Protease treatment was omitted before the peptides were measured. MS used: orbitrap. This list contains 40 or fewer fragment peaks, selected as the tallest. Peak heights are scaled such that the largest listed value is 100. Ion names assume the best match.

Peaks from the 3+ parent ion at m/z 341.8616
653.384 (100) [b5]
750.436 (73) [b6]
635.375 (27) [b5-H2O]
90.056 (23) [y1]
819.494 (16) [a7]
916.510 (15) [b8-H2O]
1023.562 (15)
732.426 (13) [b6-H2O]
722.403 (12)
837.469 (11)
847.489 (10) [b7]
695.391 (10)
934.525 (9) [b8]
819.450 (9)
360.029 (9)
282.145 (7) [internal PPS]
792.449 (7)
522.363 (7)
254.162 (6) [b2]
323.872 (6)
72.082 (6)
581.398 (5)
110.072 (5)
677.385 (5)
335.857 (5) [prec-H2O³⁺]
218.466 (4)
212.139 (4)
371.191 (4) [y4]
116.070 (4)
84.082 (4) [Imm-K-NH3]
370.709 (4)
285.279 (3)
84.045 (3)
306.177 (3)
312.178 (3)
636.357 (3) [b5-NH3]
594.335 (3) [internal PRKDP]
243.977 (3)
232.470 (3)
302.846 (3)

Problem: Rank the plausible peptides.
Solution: RPRKDPPSA
Confidence in the match: 99%

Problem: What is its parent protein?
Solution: Protein cramped-like (CRAMP1, Q96RY5), residues 93 to 101.

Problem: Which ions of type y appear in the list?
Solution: y1 and y4.

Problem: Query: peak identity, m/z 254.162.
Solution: Ion b2 is the peak at m/z 254.162: the first 2 residues (RP), charge 1+.